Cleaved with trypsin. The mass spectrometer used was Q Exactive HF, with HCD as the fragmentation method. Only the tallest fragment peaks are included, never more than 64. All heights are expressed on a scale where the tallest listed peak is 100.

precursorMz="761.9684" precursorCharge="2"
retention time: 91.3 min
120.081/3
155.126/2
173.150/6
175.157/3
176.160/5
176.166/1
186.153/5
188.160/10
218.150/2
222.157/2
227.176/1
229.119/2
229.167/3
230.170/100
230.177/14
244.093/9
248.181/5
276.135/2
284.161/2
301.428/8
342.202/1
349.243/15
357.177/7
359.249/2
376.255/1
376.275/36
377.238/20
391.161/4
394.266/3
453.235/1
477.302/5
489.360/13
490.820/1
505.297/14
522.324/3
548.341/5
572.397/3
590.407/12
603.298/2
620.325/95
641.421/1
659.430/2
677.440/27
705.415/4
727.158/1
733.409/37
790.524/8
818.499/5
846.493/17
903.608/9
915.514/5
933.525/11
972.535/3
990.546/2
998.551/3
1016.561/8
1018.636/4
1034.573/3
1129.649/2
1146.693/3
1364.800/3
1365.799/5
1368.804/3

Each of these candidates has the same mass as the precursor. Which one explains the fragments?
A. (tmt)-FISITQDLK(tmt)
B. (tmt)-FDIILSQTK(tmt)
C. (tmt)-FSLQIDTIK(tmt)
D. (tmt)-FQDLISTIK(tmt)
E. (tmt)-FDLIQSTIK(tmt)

Answer: D

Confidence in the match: 0.99
Peak annotations: 230.17 (cleaved tag); 620.33 (b3); 733.41 (b4); 376.28 (y1); 677.44 (y4); 377.24 (b1); 846.49 (b5); 349.24 (a1); 505.30 (b2); 489.36 (y2); 590.41 (y3); 933.53 (b6); 903.61 (y6); 244.09 (internal QD); 790.52 (y5); 1016.56 (b7-18); 357.18 (internal QDL); 915.51 (b6-18); 477.30 (a2); 818.50 (a5); 705.42 (a4); 1018.64 (y7); 120.08 (Imm-F); 572.40 (y3-18); 1146.69 (y8); 1034.57 (b7); 659.43 (y4-18); 1129.65 (b8-18); 603.30 (b3-17); 229.12 (internal DL); 359.25 (y1-17); 342.20 (internal DLI); 227.18 (internal LI)